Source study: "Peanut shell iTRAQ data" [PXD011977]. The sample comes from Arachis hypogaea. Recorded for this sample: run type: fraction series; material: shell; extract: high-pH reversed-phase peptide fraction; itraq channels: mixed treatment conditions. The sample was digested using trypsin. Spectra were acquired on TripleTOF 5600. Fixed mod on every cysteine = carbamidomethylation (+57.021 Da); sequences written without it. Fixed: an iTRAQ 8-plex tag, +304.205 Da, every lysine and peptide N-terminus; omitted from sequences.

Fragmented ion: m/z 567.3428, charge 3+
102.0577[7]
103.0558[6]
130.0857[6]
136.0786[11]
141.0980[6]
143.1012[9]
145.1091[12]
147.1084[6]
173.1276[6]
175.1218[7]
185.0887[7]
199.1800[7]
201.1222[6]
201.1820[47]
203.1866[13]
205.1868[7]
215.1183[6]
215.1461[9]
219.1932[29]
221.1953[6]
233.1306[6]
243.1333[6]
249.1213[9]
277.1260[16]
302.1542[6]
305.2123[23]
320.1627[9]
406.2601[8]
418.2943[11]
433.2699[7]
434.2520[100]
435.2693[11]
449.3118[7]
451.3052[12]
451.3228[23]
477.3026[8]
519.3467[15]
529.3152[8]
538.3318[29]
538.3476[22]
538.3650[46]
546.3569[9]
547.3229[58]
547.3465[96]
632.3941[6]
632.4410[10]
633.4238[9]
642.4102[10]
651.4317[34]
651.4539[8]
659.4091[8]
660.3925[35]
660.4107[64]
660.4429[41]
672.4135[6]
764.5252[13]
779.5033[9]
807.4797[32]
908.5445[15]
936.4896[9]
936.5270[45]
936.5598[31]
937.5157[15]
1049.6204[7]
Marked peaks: imm E (102.0577), internal LS-28 (173.1276), internal LS (201.1222), internal EL (243.1333), whole tag (305.2123), a_1 (406.2601), b_1 (434.2520), y_1 (451.3228), a_2 (519.3467), b_2-18 (529.3152), y_2 (538.3476), b_2 (547.3465), a_3 (632.4410), y_3-18 (633.4238), b_3-18 (642.4102), y_3 (651.4317), b_3 (660.4107), y_4 (764.5252), a_4 (779.5033), b_4 (807.4797), a_5 (908.5445), b_5 (936.5270), b_5 M+1 (937.5157), b_6 (1049.6204)
Sequence: EILFELLSK, very strong
Calculated monoisotopic mass: 1699.0381 Da
Precursor mass error: -18.5 ppm
Cleavages seen: 8 of 8
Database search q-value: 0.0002
Source protein: Glutamyl-tRNA(Gln) amidotransferase subunit B, chloroplastic/mitochondrial (GATB, A0A445DNI1)
Residues: 458-466
Organism: Arachis hypogaea
Order taken from the database: none